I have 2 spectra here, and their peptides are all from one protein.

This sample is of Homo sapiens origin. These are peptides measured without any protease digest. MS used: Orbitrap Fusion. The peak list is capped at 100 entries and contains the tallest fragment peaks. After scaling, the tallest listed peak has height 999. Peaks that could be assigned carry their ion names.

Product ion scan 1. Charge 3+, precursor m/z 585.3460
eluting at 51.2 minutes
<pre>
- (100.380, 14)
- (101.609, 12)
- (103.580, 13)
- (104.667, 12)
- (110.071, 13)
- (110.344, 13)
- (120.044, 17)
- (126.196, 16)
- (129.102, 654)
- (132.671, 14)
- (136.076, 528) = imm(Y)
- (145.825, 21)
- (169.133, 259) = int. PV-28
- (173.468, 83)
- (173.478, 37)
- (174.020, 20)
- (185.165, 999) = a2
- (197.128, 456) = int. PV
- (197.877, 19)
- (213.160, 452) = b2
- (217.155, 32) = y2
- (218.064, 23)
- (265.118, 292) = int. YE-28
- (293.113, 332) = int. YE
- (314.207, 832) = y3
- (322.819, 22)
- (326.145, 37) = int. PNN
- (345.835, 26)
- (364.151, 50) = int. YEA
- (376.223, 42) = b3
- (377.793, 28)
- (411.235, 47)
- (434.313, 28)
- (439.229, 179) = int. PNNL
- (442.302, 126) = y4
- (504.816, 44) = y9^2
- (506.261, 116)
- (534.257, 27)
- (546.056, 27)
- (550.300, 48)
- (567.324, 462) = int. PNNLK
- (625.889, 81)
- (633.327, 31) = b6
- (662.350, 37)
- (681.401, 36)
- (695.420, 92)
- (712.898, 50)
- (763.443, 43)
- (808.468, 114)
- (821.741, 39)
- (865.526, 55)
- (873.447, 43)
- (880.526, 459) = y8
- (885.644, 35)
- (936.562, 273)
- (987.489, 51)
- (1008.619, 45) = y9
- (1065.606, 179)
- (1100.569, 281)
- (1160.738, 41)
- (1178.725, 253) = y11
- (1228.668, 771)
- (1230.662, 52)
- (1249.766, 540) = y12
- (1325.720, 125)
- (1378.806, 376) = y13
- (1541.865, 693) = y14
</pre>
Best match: LVYEAGLKPNNLKPVV
Match confidence: 0.99

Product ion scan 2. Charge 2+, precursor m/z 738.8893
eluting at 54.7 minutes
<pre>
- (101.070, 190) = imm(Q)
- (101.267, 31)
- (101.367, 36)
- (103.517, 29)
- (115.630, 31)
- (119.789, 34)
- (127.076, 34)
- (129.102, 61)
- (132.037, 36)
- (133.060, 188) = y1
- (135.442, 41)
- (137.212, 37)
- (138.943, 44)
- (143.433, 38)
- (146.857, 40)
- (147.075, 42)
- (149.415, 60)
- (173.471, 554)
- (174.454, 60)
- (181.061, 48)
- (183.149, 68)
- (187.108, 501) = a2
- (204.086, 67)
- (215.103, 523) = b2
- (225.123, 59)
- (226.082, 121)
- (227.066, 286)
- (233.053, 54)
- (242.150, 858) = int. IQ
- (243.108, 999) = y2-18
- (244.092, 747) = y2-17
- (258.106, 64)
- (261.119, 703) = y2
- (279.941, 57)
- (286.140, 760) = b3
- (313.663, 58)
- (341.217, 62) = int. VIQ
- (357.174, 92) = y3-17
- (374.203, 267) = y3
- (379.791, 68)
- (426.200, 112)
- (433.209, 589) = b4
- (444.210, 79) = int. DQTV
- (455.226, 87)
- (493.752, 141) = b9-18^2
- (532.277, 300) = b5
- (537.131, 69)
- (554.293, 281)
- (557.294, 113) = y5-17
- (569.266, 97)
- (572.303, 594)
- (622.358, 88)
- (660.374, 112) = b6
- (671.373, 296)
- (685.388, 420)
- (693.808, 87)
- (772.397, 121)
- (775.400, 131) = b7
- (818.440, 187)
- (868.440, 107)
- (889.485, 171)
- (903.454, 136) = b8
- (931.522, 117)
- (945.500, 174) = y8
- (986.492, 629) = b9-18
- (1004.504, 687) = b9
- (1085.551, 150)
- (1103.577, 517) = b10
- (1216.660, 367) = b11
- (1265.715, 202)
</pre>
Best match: DVAFVKDQTVIQN
Match confidence: 0.99

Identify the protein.
Serotransferrin (TF, Q29443, Bos taurus).

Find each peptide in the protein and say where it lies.
LVYEAGLKPNNLKPVV (84-99), DVAFVKDQTVIQN (555-567).

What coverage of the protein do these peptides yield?
Covered residues: 29/704 (4%).